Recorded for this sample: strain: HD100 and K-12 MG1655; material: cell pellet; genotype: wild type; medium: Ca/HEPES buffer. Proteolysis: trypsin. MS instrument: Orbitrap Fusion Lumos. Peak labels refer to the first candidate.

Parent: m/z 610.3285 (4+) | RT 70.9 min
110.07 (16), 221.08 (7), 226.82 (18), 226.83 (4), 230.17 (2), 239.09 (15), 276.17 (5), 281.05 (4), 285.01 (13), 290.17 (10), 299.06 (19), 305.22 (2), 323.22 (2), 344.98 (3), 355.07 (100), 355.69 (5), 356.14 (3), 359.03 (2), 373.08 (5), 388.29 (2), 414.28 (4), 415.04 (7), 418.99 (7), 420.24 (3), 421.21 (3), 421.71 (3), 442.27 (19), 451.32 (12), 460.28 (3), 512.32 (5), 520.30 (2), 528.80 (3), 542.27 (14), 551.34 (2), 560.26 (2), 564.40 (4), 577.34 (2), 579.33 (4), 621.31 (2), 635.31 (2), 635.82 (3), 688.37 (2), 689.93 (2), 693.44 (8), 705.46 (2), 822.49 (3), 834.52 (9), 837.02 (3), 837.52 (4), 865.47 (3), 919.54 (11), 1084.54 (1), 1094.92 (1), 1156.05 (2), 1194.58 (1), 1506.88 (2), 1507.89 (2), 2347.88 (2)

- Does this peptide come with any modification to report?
  Yes; a TMTpro tag on the N-terminus and a TMTpro tag on K14.

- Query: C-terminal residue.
  Lysine (K).

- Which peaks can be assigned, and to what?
  451.32 -> y1, 564.40 -> y2, 693.44 -> y3, 822.49 -> y4, 919.54 -> y5, 460.28 -> y5^2+, 528.80 -> y6^2+, 442.27 -> b1, 579.33 -> b2, 290.17 -> b2^2+, 355.69 -> b3^2+, 421.21 -> b4^2+, 542.27 -> b6^2+, 635.31 -> b7^2+, 414.28 -> a1, 551.34 -> a2, 356.14 -> int. PEE, 560.26 -> int. MLEW, 110.07 -> H immonium, 305.22 -> whole tag

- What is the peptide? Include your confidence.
  #1 (+304.21)-HHMMLEWIHPEELK(+304.21) (confidence 99%)